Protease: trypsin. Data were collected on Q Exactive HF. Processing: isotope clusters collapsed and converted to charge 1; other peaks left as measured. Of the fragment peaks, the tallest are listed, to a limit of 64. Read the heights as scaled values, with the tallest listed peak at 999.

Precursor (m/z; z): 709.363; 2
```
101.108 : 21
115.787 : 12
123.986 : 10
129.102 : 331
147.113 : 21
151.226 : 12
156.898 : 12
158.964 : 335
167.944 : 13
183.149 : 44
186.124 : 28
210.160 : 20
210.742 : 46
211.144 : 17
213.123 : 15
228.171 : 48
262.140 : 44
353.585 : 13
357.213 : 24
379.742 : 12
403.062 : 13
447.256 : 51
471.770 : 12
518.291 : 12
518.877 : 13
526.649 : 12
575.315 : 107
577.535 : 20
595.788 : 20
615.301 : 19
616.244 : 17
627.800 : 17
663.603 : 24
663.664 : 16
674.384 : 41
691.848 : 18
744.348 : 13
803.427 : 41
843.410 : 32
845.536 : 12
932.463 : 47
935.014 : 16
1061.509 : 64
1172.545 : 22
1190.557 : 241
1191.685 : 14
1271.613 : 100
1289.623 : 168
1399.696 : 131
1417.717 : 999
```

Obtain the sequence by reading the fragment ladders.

Precursor at m/z 709.363 and 2+, hence neutral mass 1416.711 Da.

With water plus a proton (19.018) as the starting point, the y ladder from the C-terminus reads:
y1 147.113: +128.095 = K
y2 262.140: +115.027 = D
y4 447.256: +185.116 = a gap consistent with G + K
y5 518.291: +71.035 = A
y6 575.315: +57.024 = G
y7 674.384: +99.069 = V
y8 803.427: +129.043 = E
y9 932.463: +129.036 = E
y10 1061.509: +129.046 = E
y11 1190.557: +129.048 = E
y12 1289.623: +99.066 = V
Difference between MH+ and the last y ion: 128.10 = K

b series, read from the N-terminus, beginning at a proton (1.007):
b2 228.171: +227.164 = a gap consistent with K + V
b3 357.213: +129.042 = E
b5 615.301: +258.088 = maybe E + E
b6 744.348: +129.047 = E
b7 843.410: +99.062 = V
b ion 1271.613: +428.203 = a gap, not read here
From the final b ion to the full peptide (MH+, water subtracted): 128.10 = K

What the steps support is KVEEEEVGA<gap 185.116>DK; they leave the rest open.

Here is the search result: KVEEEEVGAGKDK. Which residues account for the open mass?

- GK: calculated 185.116, observed 185.116
Calculated mass 1416.710 Da; observed 1416.711 Da.

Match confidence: 0.99
Peak annotations: 101.108: a1 | 129.102: y1-H2O | 147.113: y1 | 210.160: b2-H2O | 211.144: b2-NH3 | 228.171: b2 | 262.140: y2 | 357.213: b3 | 447.256: y4 | 518.291: y5 | 575.315: y6 | 615.301: b5 | 627.800: b12-NH3^2 | 674.384: y7 | 744.348: b6 | 803.427: y8 | 843.410: b7 | 932.463: y9 | 1061.509: y10 | 1172.545: y11-H2O | 1190.557: y11 | 1271.613: b12 | 1289.623: y12 | 1417.717: precursor